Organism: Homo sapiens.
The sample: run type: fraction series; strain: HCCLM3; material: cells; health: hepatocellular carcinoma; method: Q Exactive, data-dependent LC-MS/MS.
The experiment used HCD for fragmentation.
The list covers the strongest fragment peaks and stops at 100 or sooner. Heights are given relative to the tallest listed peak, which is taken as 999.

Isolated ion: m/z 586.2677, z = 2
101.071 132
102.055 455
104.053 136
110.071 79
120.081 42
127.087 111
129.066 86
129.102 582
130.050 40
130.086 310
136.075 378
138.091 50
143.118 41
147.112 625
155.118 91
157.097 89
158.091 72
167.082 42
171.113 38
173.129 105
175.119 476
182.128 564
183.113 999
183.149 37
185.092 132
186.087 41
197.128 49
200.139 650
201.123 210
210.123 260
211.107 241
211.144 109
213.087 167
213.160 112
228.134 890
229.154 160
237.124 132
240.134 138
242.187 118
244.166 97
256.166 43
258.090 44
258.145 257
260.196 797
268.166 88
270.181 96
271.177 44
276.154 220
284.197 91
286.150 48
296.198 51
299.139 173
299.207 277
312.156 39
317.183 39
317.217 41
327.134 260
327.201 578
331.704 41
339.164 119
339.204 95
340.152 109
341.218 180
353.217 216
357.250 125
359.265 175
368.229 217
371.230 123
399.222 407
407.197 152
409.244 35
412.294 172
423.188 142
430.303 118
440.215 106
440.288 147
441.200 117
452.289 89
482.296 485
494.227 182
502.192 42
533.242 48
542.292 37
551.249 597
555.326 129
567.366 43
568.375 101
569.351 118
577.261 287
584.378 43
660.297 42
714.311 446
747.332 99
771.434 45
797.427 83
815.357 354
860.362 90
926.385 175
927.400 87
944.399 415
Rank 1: QVETYGSMEK
How sure: 0.99
Modified residues: none
Formula: C49H78N12O19S
Theoretical neutral mass: 1170.5227 Da
Backbone bonds with an ion: 8 of 9
From protein: 26S proteasome non-ATPase regulatory subunit 12 (PSMD12, O00232)
Taxon: Homo sapiens
Neutral mass: 1170.521 Da
Residues whose order the peaks leave open: Q1-V2
Peak identities: a1+ = 101.07, E immonium = 102.06, M immonium = 104.05, y1-H2O+ = 129.10, y1-NH3+ = 130.09, Y immonium = 136.08, y1+ = 147.11, a2+ = 200.14, b2-H2O+ = 210.12, b2-NH3+ = 211.11, b2+ = 228.13, y2-H2O+ = 258.15, y2+ = 276.15, b3-H2O+ = 339.16, b3-NH3+ = 340.15, y3+ = 407.20, b4-H2O+ = 440.22, b4-NH3+ = 441.20, y4+ = 494.23, y5-H2O+ = 533.24, y5+ = 551.25, p-H2O++ = 577.26, b6-H2O+ = 660.30, y6+ = 714.31, b7-H2O+ = 747.33, y7+ = 815.36, y8-H2O+ = 926.39, y8+ = 944.40